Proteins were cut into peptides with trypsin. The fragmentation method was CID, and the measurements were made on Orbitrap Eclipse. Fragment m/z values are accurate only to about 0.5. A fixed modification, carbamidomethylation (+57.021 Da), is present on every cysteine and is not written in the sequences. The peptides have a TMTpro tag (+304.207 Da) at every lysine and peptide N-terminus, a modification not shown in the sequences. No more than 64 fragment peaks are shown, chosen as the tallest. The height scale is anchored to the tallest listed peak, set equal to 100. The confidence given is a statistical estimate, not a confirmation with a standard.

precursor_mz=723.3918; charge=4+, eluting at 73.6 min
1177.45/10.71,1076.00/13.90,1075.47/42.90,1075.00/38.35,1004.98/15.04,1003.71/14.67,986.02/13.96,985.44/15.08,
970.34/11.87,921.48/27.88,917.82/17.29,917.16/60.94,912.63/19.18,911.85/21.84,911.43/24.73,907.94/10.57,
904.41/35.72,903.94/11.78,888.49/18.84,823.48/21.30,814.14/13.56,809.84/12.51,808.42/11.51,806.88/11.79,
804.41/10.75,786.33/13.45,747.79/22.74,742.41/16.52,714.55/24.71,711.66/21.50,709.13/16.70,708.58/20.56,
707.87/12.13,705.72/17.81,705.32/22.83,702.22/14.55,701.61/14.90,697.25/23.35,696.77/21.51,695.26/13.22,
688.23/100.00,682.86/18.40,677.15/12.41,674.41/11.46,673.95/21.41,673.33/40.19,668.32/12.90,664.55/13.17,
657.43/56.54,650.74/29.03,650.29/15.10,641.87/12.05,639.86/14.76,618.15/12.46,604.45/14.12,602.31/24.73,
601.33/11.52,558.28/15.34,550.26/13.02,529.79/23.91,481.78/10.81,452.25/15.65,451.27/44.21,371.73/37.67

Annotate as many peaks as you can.
451.27 → y1 +K
742.41 → y4 +GPH
371.73 → y4^2
806.88 → y12^2
888.49 → y13^2 +Y
917.16 → y14^2 +G
985.44 → y15^2 +H
657.43 → y15^3
808.42 → b5
921.48 → b6 +I
529.79 → b7^2 +H
558.28 → b8^2 +G
639.86 → b9^2 +Y
904.41 → b14^2
1075.47 → b17^2 +LID
452.25 → y1 iso1

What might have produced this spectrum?
GLMTTIHGYTNDQALIDGPHK (confidence 0.99)